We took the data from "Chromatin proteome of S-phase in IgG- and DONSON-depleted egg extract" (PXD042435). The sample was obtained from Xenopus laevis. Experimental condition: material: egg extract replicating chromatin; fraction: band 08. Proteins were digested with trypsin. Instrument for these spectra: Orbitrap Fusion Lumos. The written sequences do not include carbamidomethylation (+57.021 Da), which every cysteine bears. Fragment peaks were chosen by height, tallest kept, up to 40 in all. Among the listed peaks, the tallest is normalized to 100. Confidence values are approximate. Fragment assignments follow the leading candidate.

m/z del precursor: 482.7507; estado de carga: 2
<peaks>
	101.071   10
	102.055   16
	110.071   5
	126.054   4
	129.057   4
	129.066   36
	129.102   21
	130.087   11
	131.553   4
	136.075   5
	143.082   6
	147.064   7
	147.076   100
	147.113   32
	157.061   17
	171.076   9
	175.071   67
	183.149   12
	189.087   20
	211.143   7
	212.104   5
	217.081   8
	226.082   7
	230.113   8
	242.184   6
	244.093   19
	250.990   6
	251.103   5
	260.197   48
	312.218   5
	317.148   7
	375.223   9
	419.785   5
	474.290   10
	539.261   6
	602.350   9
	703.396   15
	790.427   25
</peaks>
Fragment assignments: 147.113 = y1 +K, 260.197 = y2 +L, 375.223 = y3 +D, 474.290 = y4 +V, 602.350 = y5 +Q, 703.396 = y6 +T, 790.427 = y7 +S, 175.071 = b2 +SS, 129.102 = y1-H2O, 130.087 = y1-NH3, 242.184 = y2-H2O, 157.061 = b2-H2O, 244.093 = b3-H2O, 147.076 = a2, 171.076 = int ST-H2O, 189.087 = int ST, 212.104 = int TQ-H2O, 230.113 = int TQ, 101.071 = imm. Q
Leading candidate: SSSTQVDLK (almost certain)
Calculated monoisotopic mass: 963.4873 Da | Precursor error: -0.5 ppm